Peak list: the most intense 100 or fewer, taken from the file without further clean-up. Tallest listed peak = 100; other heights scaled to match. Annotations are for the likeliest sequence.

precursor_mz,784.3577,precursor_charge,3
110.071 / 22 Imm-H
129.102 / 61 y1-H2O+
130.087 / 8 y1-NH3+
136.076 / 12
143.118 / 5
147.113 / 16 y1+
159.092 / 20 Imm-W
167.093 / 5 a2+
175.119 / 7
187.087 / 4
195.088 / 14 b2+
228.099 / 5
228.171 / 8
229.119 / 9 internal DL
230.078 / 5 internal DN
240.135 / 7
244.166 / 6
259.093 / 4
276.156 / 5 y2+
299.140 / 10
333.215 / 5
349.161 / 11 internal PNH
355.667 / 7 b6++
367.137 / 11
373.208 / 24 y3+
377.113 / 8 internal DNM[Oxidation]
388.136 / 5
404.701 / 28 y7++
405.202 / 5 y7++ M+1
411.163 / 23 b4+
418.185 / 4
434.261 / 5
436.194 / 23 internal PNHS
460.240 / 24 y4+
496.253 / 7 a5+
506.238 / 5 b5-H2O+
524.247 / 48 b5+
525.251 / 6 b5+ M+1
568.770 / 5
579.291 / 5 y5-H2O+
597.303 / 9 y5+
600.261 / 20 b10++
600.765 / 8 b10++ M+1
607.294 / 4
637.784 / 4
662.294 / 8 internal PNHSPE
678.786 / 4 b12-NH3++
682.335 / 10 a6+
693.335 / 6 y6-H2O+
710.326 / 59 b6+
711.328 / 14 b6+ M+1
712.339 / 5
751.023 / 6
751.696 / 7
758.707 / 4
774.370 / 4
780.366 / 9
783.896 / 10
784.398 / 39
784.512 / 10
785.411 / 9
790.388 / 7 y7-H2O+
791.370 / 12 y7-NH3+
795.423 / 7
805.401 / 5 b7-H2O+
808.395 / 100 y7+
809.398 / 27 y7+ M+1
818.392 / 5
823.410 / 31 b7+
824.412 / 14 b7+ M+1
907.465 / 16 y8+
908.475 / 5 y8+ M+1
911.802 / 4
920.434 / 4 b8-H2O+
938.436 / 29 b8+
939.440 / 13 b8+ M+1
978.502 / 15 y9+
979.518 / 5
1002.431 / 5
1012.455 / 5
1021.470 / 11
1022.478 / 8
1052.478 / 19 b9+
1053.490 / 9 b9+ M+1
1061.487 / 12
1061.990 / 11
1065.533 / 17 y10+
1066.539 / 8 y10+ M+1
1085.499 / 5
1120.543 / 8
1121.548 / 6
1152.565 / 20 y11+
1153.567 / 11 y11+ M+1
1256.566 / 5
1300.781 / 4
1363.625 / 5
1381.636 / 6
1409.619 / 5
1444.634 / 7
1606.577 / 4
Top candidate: HGTDLWIDNM[Oxidation]SSAVPNHSPEK (0.90)
Mods: oxidation on M10 | Bond coverage: 17 of 20 | Source protein: ADP-ribosylation factor GTPase-activating protein 2 (ARFGAP2, Q8N6H7) | Taxon: Homo sapiens | Stretches of unproven order: H1-G2, T3-D4, P15-N16

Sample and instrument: This one is from Homo sapiens. Experimental condition: clinical group: histologically normal; time: adult; material: natural killer cells; extract: SDS-PAGE gel protein fractionation; method: gel fractionation, LTQ Orbitrap Elite; fraction: 12. Digestion enzyme: trypsin. The data were collected using HCD fragmentation.